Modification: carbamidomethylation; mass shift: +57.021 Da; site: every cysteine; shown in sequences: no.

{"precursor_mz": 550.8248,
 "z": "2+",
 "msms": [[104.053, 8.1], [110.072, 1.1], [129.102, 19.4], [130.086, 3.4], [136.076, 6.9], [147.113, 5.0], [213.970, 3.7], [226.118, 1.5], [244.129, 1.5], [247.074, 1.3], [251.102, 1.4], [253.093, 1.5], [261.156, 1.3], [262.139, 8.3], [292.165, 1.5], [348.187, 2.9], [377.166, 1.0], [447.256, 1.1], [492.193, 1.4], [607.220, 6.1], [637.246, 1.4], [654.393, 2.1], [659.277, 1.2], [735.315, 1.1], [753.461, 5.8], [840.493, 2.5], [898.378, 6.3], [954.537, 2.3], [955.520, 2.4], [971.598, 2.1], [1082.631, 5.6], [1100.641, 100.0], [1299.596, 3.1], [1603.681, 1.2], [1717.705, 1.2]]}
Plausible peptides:
- ERVGIVVSNK, 0.90
Modifications: none; Chemical formula: C47H85N15O15; Theoretical neutral mass: 1099.6350 Da; Cleavages seen: 5 of 9; Order not shown by the fragments: R2-V6
Ions assigned:
y1	147.113
y2	261.156
y3	348.187
y4	447.256
y9	971.598
b6	654.393
b7	753.461
b8	840.493
b9	954.537
y1-H2O	129.102
y1-NH3	130.086
y2-NH3	244.129
precursor	1100.641

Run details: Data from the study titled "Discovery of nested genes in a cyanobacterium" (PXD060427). Sample origin: Synechocystis sp. PCC 6803. Recorded for this sample: strain: PCC 6803; material: cells; genotype: wild type with plasmid pVZ322S expressing Slr1079-3xFLAG; treatment: bait: Slr1079-3xFLAG; time: 24 h after rhamnose induction; medium: CD medium (high-density cultivation); extract: anti-FLAG co-immunoprecipitation eluate. The digest was prepared with trypsin. The instrument in this experiment was Q Exactive HF. Peaks come from MaxQuant's processed lists, in which most multiply charged fragments are given as 1+.